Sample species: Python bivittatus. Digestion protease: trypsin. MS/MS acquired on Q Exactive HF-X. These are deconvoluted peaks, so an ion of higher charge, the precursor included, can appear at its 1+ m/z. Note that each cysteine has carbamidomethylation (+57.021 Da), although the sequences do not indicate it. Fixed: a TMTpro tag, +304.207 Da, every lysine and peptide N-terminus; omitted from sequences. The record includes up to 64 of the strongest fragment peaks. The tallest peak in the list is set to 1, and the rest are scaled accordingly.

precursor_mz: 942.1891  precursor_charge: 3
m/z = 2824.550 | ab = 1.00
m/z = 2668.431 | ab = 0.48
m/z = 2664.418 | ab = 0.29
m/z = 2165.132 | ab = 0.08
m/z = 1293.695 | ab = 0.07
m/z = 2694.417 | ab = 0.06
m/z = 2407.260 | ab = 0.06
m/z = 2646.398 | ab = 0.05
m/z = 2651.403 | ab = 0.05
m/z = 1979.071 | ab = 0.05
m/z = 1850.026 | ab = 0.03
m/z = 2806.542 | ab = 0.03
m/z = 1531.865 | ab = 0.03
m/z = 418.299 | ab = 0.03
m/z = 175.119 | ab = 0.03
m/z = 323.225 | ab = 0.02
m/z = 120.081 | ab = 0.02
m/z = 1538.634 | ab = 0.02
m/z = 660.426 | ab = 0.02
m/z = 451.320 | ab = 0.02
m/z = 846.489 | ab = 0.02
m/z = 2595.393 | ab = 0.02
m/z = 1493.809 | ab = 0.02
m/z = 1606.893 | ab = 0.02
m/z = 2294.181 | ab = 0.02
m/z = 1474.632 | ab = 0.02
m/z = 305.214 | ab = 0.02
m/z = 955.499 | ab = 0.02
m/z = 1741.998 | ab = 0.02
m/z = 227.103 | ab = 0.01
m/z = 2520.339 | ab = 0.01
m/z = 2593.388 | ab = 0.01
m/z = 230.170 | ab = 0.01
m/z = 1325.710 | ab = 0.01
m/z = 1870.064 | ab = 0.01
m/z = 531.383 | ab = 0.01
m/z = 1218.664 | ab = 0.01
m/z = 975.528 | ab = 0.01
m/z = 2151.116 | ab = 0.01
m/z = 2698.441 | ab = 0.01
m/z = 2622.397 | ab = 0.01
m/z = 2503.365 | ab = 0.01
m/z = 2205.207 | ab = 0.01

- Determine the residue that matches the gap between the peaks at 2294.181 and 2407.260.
  The gap comes to 113.079. The residue that fits is leucine or isoleucine (L/I), residue mass 113.084.

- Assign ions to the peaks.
  120.081 imm(F) | 175.119 y1 | 305.214 intact tag | 418.299 b1 | 531.383 b2 | 660.426 b3 | 846.489 b5 | 955.499 y8 | 975.528 b6 | 1218.664 b8 | 1293.695 y11 | 1493.809 y13 | 1531.865 b11 | 1606.893 y14 | 1741.998 b13 | 1850.026 y16 | 1870.064 b14 | 1979.071 y17 | 2165.132 y19 | 2205.207 b17 | 2294.181 y20 | 2407.260 y21 | 2503.365 b20 | 2824.550 prec

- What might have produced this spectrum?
    LLEGEESRISLPIQTFSAINFR (prob. 99%)

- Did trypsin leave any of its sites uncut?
  Cleavage was missed after R8, for a total of 1.

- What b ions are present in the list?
  b1, b2, b3, b5, b6, b8, b11, b13, b14, b17 and b20.

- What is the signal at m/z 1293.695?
  The peak at m/z 1293.695 is assigned to y11, which represents the last 11 residues (PIQTFSAINFR), charge 1+.

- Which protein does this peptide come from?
  Desmin (DES, A0A9F2KTA2), residues 397 to 418.